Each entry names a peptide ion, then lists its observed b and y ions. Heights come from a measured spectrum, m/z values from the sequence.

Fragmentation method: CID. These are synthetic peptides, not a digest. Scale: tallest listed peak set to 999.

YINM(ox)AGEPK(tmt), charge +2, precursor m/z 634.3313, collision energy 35
473.328|999[y2] 602.371|370[y3] 659.393|320[y4] 795.334|310[b7] 496.258|190[y7^2] 730.430|150[y5] 609.270|130[b5] 376.276|60[y1] 538.233|60[b4] 877.465|50[y6]
391.198|30[b3] 666.292|20[b6] 991.508|20[y7] 277.155|10[b2]

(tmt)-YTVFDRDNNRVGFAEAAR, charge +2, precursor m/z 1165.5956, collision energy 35
1078.540|999[b17^2] 1126.573|569[b7] 855.445|360[b5] 1204.618|170[y11] 1475.746|120[y13] 1319.645|70[y12] 976.532|50[y9] 1011.546|50[b6] 820.431|40[y8] 1354.659|40[b9]
721.363|30[y7] 738.377|30[y13^2] 1090.575|30[y10] 969.482|20[y17^2] 1007.503|20[b15^2] 1240.616|20[b8] 593.350|10[b3] 740.418|10[b4] 942.981|10[b14^2] 1510.760|10[b10]

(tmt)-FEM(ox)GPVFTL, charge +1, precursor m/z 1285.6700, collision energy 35
1053.528|999[b7] 1154.575|719[b8] 906.459|549[b6] 506.281|420[b2] 653.317|220[b3] 710.338|180[b4] 377.239|50[b1] 909.439|40[y8] 576.339|30[y5] 780.396|30[y7]
633.361|20[y6] 807.391|20[b5]

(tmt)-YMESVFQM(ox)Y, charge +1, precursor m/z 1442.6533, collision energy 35
1114.544|999[b7] 839.417|729[b5] 986.485|719[b6] 1261.579|539[b8] 740.349|330[b4] 653.317|290[b3] 524.274|70[b2] 1050.427|20[y8]

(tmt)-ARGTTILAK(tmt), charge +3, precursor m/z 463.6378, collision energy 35
447.313|999[y2] 376.276|633[y1] 457.308|478[b2] 560.397|450[y3] 415.258|324[b6^2] 358.716|183[b5^2] 471.800|141[b7^2] 507.319|141[b8^2] 438.292|127[y6^2] 673.481|84[y4]
829.509|70[b6] 229.158|56[b2^2] 308.192|56[b4^2] 544.853|56[y8^2] 615.378|56[b4] 280.702|42[y3^2] 301.207|42[b1] 337.244|28[y4^2] 514.330|28[b3] 716.425|28[b5]
774.529|28[y5] 942.593|28[b7] 1013.630|28[b8] 257.669|14[b3^2]

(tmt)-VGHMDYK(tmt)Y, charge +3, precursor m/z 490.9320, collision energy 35
385.197|999[b5^2] 523.319|579[b3] 702.402|340[y3] 539.339|320[y2] 817.429|280[y4] 262.163|240[b3^2] 466.729|220[b6^2] 386.260|180[b2] 327.683|100[b4^2] 474.739|60[y5^2]
329.239|40[b1] 409.218|40[y4^2] 645.357|40[b7^2] 948.470|40[y5] 182.081|20[y1] 654.359|20[b4] 769.386|20[b5]

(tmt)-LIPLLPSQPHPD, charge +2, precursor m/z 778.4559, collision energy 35
663.411|999[b10^2] 1091.703|779[b8] 456.338|719[b2] 1100.573|709[y10] 666.475|440[b4] 343.254|350[b1] 465.209|200[y4] 711.937|120[b11^2] 1213.658|100[y11] 779.559|90[b5]
963.644|90[b7] 1325.814|90[b10] 890.437|50[y8] 680.300|40[y6] 876.612|40[b6] 231.098|30[y2] 368.156|30[y3] 553.391|30[b3] 593.268|30[y5] 550.790|20[y10^2]
607.332|20[y11^2] 1003.521|20[y9] 502.264|10[y9^2] 1188.755|10[b9]

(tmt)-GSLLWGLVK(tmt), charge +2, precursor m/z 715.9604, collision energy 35
600.392|999[b4] 645.450|939[y4] 831.529|929[y5] 376.276|909[y1] 487.308|549[b3] 786.471|470[b5] 1055.645|410[b8] 956.577|400[b7] 944.613|350[y6] 475.344|330[y2]
843.493|280[b6] 588.428|210[y3] 374.224|190[b2] 572.868|150[y8^2] 1057.697|90[y7] 1144.729|70[y8] 287.192|50[b1] 472.810|30[y6^2] 416.268|10[y5^2] 529.352|10[y7^2]

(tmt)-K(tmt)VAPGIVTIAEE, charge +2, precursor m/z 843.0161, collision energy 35
661.340|999[y6] 612.908|839[b8^2] 669.450|480[b9^2] 562.272|400[y5] 757.534|200[b3] 512.850|180[b6^2] 1123.760|90[b7] 686.497|80[b2] 1024.692|60[b6] 928.499|50[y9]
587.428|30[b1] 1224.808|30[b8] 911.608|20[b5] 999.536|20[y10] 348.140|10[y3] 461.224|10[y4] 831.446|10[y8]